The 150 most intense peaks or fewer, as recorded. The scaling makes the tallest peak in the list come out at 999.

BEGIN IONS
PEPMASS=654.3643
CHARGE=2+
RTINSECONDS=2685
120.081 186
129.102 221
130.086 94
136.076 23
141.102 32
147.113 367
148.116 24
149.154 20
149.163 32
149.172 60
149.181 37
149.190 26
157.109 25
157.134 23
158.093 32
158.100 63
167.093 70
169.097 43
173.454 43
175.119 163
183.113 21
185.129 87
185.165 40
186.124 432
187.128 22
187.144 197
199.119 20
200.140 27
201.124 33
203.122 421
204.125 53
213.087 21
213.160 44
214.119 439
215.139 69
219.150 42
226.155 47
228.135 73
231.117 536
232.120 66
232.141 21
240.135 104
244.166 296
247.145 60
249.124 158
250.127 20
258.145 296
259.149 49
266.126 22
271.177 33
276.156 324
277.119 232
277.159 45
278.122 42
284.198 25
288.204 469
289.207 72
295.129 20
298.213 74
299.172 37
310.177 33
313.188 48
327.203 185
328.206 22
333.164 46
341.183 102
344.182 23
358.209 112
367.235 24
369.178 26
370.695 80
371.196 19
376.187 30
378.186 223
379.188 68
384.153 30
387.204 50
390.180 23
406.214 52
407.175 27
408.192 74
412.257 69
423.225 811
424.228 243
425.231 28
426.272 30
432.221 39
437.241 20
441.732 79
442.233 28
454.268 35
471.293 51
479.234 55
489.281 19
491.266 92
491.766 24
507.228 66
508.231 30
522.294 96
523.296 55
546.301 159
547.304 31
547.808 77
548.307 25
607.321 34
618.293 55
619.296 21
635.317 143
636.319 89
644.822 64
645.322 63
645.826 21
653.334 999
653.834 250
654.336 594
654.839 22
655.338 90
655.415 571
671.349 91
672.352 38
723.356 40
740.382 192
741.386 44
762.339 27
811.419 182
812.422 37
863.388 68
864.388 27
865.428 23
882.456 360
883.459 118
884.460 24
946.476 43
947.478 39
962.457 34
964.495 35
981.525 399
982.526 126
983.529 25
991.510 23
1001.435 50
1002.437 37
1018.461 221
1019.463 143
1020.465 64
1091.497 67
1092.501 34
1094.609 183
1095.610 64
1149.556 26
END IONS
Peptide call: NVIVAAH(+57.02)GNSLR (confidence 75%)
Explained peaks: 157.109 y1-H2O | 158.093 y1-NH3 | 175.119 y1 | 186.124 a2 | 187.128 a2 M+1 | 214.119 b2 | 271.177 y2-NH3 | 284.198 internal IVA | 288.204 y2 | 289.207 y2 M+1 | 310.177 b3-NH3 | 327.203 b3 | 328.206 b3 M+1 | 358.209 y3-NH3 | 370.695 y6++ | 371.196 y6++ M+1 | 406.214 y7++ | 426.272 b4 | 441.732 y8++ | 442.233 y8++ M+1 | 489.281 y4 | 491.266 y9++ | 491.766 y9++ M+1 | 546.301 y5 | 547.304 y5 M+1 | 547.808 y10++ | 548.307 y10++ M+1 | 723.356 y6-NH3 | 740.382 y6 | 741.386 y6 M+1 | 811.419 y7 | 812.422 y7 M+1 | 865.428 y8-NH3 | 882.456 y8 | 883.459 y8 M+1 | 884.460 y8 M+2 | 964.495 y9-NH3 | 981.525 y9 | 982.526 y9 M+1 | 983.529 y9 M+2 | 1094.609 y10 | 1095.610 y10 M+1

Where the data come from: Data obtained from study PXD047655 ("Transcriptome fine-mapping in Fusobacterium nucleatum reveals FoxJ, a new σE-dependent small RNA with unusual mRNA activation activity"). organism=Fusobacterium nucleatum subsp. nucleatum ATCC 23726. Sample conditions: strain: ATCC 23726; material: cells; genome: NZ_CP028109.1. Proteins were proteolysed with trypsin. The spectra come from Orbitrap Fusion, and fragmentation was by HCD.